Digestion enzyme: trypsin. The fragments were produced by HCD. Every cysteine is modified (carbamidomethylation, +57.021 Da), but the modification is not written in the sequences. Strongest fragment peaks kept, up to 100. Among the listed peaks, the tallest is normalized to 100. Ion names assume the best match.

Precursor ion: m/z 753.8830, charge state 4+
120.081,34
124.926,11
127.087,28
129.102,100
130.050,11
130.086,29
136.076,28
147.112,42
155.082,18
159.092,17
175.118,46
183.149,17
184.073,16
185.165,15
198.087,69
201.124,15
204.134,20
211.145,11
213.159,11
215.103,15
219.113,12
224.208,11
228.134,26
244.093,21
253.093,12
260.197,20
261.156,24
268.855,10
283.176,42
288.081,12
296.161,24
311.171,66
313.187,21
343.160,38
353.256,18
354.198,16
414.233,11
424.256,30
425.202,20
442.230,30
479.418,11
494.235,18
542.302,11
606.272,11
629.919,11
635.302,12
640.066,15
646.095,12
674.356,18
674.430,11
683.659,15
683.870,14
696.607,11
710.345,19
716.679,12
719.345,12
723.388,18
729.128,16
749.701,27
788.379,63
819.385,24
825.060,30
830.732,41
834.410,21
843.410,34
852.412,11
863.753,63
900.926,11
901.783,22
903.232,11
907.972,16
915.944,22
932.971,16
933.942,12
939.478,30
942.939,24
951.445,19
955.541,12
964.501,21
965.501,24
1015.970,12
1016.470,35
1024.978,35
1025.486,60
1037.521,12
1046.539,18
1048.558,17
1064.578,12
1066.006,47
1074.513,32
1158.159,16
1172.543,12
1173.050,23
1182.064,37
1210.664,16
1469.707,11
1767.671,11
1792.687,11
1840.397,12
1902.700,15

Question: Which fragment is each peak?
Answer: b2 198.087, b3 311.171, y21^3+ 863.753, y16^2+ M+1 1025.486, y17-NH3^2+ 1066.006, y1 175.118, a3 283.176, y20^3+ 830.732, VQD internal 343.160, y16^2+ 1024.978, y16-NH3^2+ 1016.470, y13^2+ 843.410, immonium F 120.081, y17^2+ 1074.513, b4 424.256, VQDV internal 442.230, y18^3+ 749.701, y15-NH3^2+ 942.939, y19-NH3^2+ 1173.050, y13-H2O^2+ 834.410, y15^2+ 951.445, y16^3+ 683.659, y7 955.541, y17^3+ 716.679, y16-H2O^2+ 1015.970, y14^2+ 900.926

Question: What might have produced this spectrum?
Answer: [Carbamyl]-GPLLVQDVVFTDEMAHFDRERIPER (high, 99%)

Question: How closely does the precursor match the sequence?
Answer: m/z calculated: 753.8804. Resulting error: +3.5 ppm.

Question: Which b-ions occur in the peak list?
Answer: b2, b3 and b4.